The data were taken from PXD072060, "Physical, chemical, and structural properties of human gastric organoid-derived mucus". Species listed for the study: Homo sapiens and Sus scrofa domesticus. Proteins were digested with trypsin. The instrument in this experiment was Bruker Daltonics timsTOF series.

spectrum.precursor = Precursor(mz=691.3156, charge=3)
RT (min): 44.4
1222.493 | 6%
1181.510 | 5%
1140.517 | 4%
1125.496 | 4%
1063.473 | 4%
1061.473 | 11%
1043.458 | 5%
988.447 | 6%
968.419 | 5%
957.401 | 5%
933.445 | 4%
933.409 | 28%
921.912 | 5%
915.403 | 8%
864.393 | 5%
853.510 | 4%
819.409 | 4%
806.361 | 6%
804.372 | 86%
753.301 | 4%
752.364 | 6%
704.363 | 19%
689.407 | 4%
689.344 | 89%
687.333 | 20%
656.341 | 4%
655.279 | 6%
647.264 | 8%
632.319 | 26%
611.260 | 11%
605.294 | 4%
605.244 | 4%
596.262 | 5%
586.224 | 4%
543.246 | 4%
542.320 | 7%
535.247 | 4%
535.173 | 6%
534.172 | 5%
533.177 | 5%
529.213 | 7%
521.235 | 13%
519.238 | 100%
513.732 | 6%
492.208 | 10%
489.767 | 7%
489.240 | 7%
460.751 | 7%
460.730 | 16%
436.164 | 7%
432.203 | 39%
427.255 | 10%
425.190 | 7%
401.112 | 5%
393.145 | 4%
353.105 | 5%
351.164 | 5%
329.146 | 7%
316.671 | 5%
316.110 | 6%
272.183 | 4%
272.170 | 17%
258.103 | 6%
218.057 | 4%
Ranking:
1) VLVDNYFC[+57.0215]GAEDGLSC[+57.0215]PR, very high, 99%
Formula: C88H134N24O30S2
Calculated monoisotopic mass: 2070.9139 Da
Precursor error: +5.3 ppm
Backbone bonds with an ion: 11 of 17
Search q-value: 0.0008
Protein: Mucin-5AC (MUC5AC, P98088)
Species: Homo sapiens
Observed mass: 2070.925 Da
Residues whose order the peaks leave open: V1-D4, N5-Y6, G9-A10, P17-R18
Peak labels: 272.170 -> y2, 329.146 -> VDN internal, 427.255 -> b4, 432.203 -> y3, 436.164 -> FC[+57.0215]GA internal, 492.208 -> VDNY internal, 519.238 -> y4, 611.260 -> y11(2+), 632.319 -> y5, 687.333 -> b6-17, 689.344 -> y6, 704.363 -> b6, 804.372 -> y7, 915.403 -> y8-18, 933.409 -> y8, 1043.458 -> y10-18, 1061.473 -> y10